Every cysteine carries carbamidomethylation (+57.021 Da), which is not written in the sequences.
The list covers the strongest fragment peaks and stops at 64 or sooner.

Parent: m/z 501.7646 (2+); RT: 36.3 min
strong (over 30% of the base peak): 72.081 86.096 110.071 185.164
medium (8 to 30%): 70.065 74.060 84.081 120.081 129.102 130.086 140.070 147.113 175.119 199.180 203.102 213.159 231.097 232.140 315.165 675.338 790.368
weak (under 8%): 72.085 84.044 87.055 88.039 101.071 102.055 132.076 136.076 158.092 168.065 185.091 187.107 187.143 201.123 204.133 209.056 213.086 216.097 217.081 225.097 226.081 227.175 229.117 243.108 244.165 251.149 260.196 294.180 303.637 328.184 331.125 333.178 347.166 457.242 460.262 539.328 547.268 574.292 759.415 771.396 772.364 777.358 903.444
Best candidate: LVDLDQSGR
Assignment confidence: good, 85%
Runners-up: other, speculative, 15%
Formula: C41H71N13O16; Monoisotopic mass: 1001.5142 Da; Share of listed intensity explained: 50%; Bond coverage: 4 of 8; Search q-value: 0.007; Precursor neutral mass: 1001.515 Da
Peak assignments: 72.081 (immonium V) | 84.044 (immonium Q-NH3) | 86.096 (immonium L/I) | 88.039 (immonium D) | 101.071 (immonium Q) | 158.092 (y1-NH3) | 175.119 (y1) | 185.164 (a2) | 201.123 (internal DL-CO) | 213.159 (b2) | 216.097 (internal QS) | 229.117 (internal DL) | 232.140 (y2) | 328.184 (b3) | 331.125 (internal DQS) | 675.338 (y6) | 772.364 (y7-H2O) | 790.368 (y7)

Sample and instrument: Organisms in this study: Caenorhabditis elegans and Homo sapiens. Proteolysis: trypsin. Instrument = Q Exactive HF; fragmentation = HCD.